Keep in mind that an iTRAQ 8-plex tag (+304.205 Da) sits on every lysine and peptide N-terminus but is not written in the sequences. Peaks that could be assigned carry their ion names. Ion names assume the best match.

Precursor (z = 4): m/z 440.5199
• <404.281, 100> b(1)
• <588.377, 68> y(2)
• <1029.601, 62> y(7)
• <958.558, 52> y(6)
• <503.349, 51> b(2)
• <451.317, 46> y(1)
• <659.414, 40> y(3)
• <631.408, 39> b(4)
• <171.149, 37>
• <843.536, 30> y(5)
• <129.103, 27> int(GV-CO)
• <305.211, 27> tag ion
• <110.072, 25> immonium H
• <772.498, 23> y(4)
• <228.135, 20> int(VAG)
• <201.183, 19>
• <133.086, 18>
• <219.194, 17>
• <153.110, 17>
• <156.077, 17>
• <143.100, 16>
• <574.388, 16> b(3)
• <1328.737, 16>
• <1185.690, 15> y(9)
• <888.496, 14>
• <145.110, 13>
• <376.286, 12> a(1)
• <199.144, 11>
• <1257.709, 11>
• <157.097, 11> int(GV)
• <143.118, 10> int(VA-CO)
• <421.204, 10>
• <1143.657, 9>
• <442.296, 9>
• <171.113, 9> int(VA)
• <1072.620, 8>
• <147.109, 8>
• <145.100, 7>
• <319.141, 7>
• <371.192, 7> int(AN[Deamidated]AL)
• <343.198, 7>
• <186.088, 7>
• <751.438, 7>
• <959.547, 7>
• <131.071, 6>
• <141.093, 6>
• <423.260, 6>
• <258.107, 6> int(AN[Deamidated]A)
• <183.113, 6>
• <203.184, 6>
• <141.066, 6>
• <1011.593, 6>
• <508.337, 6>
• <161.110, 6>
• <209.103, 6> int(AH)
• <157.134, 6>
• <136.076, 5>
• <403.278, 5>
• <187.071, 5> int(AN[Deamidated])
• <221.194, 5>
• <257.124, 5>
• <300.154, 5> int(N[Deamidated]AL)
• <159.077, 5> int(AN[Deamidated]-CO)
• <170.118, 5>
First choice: VVAGVAN[Deamidated]ALAHK
Certainty: very strong, 98%
Modified residues: deamidation on N7
Molecular formula: C65[13C]14H135N21[15N]2O21
Theoretical neutral mass: 1758.0613 Da
Mass error: -6.1 ppm
Matched intensity: 65%
Bond coverage: 11 of 11
Stretches of unproven order: none

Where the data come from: Origin (species): Homo sapiens. The sample: material: wound scraping; clinical group: neuropathic diabetic foot ulcer. Proteins were subjected to digestion with trypsin. The mass spectrometer was Q Exactive. Peaks come from MaxQuant's processed lists, in which most multiply charged fragments are given as 1+.